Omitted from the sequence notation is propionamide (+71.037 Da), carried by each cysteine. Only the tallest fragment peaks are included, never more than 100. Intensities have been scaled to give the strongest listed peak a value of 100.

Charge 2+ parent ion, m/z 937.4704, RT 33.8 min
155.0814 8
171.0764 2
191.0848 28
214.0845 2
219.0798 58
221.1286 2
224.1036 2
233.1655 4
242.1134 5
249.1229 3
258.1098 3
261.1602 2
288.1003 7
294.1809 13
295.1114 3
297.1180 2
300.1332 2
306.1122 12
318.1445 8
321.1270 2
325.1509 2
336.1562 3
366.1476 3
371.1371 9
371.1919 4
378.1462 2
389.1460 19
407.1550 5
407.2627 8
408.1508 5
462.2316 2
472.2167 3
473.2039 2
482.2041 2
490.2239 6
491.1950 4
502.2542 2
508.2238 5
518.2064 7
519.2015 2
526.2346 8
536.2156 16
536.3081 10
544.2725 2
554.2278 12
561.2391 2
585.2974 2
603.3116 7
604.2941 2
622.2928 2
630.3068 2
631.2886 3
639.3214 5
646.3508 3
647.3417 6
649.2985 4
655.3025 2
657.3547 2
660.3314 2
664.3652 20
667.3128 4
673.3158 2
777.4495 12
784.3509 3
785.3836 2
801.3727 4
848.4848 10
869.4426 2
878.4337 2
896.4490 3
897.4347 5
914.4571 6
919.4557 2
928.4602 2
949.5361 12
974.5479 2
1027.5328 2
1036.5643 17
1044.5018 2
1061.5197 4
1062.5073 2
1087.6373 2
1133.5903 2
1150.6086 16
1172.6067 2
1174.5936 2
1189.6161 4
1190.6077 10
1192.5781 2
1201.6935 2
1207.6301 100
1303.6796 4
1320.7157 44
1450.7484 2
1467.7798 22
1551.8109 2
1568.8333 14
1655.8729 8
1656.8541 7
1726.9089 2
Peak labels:
y(2)+ +FK	294.1809
y(3)+ +L	407.2627
y(4)+ +E	536.3081
y(5)+ +Q	664.3652
y(6)+ +I	777.4495
y(7)+ +A	848.4848
y(8)+ +T	949.5361
y(9)+ +S	1036.5643
y(10)+ +N	1150.6086
y(11)+ +G	1207.6301
y(12)+ +I	1320.7157
y(13)+ +F	1467.7798
y(14)+ +T	1568.8333
y(15)+ +S	1655.8729
y(16)+ +A	1726.9089
b(2)+ +M[+15.9949]A	219.0798
b(3)+ +S	306.1122
b(4)+ +T	407.1550
b(5)+ +F	554.2278
b(6)+ +I	667.3128
y(5)-H2O+	646.3508
y(5)-NH3+	647.3417
y(10)-NH3+	1133.5903
y(11)-H2O+	1189.6161
y(11)-NH3+	1190.6077
y(12)-NH3+	1303.6796
y(13)-NH3+	1450.7484
y(14)-NH3+	1551.8109
b(2)-CH4SO+	155.0814
b(3)-CH4SO+	242.1134
b(3)-H2O+	288.1003
b(4)-H2O+	389.1460
b(5)-H2O+	536.2156
b(6)-CH4SO+	603.3116
b(6)-H2O+	649.2985
b(7)-CH4SO+	660.3314
a(2)+	191.0848
a(5)+	526.2346
a(6)+	639.3214
precursor-H2O++	928.4602
internal TF-CO	221.1286
internal FI-CO	233.1655
internal TF	249.1229
internal QE	258.1098
internal FI	261.1602
internal STF-H2O	318.1445
internal STF	336.1562
internal IQE	371.1919
Best candidate: M[+15.9949]ASTFIGNSTAIQELFK (75%) or MSSTFIGNSTAIQELFK (25%)
The evidence is split between these peptides.

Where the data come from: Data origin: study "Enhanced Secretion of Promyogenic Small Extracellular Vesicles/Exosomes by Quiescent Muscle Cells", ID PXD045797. Source organism: Mus musculus. The sample was digested using trypsin. Instrument used: Orbitrap Exploris 240. Fragmentation used: HCD.